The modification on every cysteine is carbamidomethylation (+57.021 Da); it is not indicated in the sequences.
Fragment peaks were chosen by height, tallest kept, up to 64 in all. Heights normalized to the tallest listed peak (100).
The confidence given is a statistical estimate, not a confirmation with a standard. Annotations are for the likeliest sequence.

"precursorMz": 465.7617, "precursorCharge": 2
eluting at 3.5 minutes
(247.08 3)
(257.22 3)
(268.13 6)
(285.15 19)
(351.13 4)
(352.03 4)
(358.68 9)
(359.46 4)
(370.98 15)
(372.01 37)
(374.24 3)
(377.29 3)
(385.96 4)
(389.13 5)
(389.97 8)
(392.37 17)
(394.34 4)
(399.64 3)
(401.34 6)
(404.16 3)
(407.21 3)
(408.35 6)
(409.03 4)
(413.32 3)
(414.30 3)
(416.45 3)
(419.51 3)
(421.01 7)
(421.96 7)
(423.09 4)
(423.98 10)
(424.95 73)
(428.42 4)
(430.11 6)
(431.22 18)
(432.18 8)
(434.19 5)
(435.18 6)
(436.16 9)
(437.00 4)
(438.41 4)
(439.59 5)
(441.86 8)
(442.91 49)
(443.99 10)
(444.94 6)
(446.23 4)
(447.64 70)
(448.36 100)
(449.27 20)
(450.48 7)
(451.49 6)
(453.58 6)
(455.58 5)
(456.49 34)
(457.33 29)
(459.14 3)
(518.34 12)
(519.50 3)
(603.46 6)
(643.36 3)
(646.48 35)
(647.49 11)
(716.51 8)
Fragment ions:
257.22 → a2
285.15 → b2
392.37 → y6++
413.32 → b3
456.49 → prec-H2O++
518.34 → y4
519.50 → y4 isotope
643.36 → b5
646.48 → y5
647.49 → y5 isotope
Sequences that fit:
#1 FHKETLR: fairly high, 95%
PTMs: none
Chemical formula: C42H67N13O11
Precursor error: +0.6 ppm
Bond coverage: 4 of 6
Protein match: A-kinase anchor protein 8 (Akap8, Q9DBR0)
Location: 410-416
Protein's organism: Mus musculus
Neutral mass: 929.509 Da

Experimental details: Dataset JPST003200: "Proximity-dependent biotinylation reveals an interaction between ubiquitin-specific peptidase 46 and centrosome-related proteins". Biological source: Mus musculus. The enzyme used for digestion was trypsin. Fragments were measured at unit resolution, so match them within 0.5 m/z.